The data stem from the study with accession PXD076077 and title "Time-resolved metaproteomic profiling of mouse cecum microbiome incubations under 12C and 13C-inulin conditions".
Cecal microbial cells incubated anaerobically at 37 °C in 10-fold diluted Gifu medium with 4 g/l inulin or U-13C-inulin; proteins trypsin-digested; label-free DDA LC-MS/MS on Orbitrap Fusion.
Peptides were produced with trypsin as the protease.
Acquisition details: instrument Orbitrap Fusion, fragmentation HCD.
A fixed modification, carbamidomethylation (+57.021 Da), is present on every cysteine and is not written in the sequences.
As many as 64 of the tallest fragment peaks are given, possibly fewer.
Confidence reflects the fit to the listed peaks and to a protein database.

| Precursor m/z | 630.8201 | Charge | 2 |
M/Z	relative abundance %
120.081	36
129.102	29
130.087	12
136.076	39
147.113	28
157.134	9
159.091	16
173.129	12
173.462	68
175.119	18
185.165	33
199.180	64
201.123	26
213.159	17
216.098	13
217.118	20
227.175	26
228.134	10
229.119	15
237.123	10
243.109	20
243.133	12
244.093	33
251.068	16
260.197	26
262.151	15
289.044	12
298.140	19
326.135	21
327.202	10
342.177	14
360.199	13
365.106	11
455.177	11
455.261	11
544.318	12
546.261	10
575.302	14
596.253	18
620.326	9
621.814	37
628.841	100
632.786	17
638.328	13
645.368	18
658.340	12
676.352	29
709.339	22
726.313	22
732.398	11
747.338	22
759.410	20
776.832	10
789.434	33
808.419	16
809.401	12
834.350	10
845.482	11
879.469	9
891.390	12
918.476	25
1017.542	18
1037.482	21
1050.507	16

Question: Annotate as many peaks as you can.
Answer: [(147.11, "y1"), (260.20, "y2"), (575.30, "y5"), (676.35, "y6"), (789.43, "y7"), (918.48, "y8"), (1017.54, "y9"), (244.09, "b2"), (129.10, "y1-H2O"), (130.09, "y1-NH3"), (658.34, "y6-H2O"), (326.14, "b3-NH3"), (455.18, "b4-NH3"), (216.10, "a2"), (621.81, "p-H2O 2+")]

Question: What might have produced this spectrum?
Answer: QDVELTAEDLK - confident, 99%

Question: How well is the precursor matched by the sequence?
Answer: The error is +0.9 ppm relative to the theoretical m/z of 630.8195.

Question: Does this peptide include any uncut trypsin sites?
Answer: No site was missed.

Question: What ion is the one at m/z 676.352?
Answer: m/z 676.352 is identified as y6, representing the last 6 residues (TAEDLK), charge 1+.